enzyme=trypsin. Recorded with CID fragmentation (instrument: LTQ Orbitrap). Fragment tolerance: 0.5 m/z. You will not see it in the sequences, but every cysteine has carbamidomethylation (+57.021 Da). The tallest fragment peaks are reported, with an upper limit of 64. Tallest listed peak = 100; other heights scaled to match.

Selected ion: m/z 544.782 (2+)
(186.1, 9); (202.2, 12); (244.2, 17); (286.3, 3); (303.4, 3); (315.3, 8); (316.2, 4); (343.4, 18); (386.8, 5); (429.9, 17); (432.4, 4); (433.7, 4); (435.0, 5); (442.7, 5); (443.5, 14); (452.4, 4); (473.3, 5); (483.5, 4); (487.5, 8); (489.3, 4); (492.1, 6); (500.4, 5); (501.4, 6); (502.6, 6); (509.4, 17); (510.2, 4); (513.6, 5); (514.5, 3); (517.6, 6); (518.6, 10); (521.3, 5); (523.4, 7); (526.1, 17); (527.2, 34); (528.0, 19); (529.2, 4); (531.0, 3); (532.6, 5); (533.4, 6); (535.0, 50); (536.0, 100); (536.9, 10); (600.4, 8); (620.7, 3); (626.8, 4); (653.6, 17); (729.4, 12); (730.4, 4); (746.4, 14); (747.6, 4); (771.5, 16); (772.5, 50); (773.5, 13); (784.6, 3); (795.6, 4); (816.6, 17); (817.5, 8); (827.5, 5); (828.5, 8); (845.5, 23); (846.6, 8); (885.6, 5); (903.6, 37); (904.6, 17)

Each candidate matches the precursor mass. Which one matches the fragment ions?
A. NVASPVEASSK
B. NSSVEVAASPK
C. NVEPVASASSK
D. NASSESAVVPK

D

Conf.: 0.99
Peak identities: y2 at 244.2; y3 at 343.4; y8 at 816.6; y9 at 903.6; y9^2 at 452.4; b2 at 186.1; b5 at 489.3; b8 at 746.4; b9 at 845.5; y9-H2O at 885.6; y9-H2O^2 at 443.5; b9-H2O at 827.5; b9-NH3 at 828.5; y7 or b8-NH3 at 729.4; precursor-H2O^2 at 536.0; b8 13C at 747.6; y8 13C at 817.5; b9 13C at 846.6; y9 13C at 904.6